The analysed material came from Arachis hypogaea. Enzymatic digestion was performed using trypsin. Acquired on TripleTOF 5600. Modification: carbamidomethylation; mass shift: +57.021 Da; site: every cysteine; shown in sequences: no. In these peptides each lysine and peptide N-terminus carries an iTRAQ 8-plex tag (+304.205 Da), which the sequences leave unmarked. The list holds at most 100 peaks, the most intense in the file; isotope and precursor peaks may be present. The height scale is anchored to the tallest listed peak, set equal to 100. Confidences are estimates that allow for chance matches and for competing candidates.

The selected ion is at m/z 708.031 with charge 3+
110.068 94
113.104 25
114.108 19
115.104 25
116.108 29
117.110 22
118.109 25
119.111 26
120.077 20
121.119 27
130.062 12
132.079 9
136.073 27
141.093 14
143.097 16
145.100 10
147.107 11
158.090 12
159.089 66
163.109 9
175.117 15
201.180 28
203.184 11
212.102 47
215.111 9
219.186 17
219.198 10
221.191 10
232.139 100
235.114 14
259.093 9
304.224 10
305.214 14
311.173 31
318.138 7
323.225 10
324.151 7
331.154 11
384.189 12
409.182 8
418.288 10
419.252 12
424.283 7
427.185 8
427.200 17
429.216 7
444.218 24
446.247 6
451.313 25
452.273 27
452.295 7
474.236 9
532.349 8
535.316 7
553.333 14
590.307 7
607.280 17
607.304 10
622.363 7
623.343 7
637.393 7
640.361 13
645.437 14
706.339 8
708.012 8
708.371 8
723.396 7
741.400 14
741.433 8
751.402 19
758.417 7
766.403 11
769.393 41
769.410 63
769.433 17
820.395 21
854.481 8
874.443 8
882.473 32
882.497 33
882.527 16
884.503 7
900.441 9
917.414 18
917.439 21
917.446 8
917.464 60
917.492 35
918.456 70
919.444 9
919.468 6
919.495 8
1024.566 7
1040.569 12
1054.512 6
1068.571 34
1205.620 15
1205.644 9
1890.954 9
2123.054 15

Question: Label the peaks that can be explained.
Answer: 110.068 imm. H | 113.104 tag reporter | 114.108 tag reporter | 115.104 tag reporter | 116.108 tag reporter | 117.110 tag reporter | 118.109 tag reporter | 119.111 tag reporter | 121.119 tag reporter | 136.073 imm. Y | 158.090 y1-NH3 | 159.089 imm. W | 175.117 y1 | 215.111 y2-NH3 | 232.139 y2 | 305.214 cleaved tag | 311.173 internal PNV | 424.283 a1 | 427.200 y4-NH3 | 429.216 internal EIW | 444.218 y4 | 452.273 b1 | 474.236 internal PNVY | 535.316 b2-H2O | 553.333 b2 | 607.280 y5 | 640.361 b3 | 706.339 y6 | 751.402 b4-H2O | 769.410 b4 | 820.395 y7 | 882.497 b5 | 917.446 y8 | 1040.569 a6 | 1054.512 y9 | 1068.571 b6 | 1205.620 b7 | 1890.954 b13

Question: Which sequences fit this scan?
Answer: FTSEIWHPNVYPDGR (firm)